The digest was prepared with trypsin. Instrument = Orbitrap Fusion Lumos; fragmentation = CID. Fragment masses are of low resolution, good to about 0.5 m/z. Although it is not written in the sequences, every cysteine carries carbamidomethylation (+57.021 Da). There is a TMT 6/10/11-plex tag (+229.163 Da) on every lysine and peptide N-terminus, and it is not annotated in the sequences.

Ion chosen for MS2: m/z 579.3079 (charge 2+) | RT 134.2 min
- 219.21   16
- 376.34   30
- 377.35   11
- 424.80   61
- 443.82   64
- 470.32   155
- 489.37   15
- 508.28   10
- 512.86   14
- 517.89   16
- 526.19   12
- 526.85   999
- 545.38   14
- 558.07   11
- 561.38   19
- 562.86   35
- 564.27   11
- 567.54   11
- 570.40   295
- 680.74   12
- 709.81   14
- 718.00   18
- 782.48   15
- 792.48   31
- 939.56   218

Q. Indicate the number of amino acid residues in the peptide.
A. Residue count: 8.

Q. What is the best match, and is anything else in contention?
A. TLTSCFLS
Assignment confidence: confident, 99%

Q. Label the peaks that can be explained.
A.
| m/z | ion |
|---|---|
| 570.40 | prec-H2O 2+ |
| 939.56 | b6 |
| 792.48 | b5 |
| 219.21 | y2 |